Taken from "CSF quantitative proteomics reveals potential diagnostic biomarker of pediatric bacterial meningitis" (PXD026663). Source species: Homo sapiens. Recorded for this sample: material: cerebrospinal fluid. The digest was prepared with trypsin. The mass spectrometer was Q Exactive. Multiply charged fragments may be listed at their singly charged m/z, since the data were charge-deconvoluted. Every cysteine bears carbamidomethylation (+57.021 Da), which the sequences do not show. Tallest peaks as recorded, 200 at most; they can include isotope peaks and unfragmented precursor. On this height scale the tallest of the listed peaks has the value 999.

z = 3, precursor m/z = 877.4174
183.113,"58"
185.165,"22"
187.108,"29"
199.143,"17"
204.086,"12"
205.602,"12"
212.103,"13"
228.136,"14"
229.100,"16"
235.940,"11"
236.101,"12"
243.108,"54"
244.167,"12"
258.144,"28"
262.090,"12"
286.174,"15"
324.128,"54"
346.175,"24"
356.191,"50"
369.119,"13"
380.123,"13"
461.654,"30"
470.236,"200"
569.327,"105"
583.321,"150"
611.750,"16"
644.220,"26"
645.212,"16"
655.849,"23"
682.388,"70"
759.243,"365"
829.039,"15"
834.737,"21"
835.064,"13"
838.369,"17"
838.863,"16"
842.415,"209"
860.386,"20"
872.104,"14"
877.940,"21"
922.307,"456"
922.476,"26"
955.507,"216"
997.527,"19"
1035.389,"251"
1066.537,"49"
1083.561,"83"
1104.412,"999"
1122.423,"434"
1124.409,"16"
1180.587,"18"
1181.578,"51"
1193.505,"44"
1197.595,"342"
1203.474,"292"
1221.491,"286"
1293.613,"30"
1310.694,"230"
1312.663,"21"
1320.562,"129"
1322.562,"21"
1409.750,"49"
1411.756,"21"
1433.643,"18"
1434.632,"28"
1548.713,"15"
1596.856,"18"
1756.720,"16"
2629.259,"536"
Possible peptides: none found
Measured neutral mass: 2629.230 Da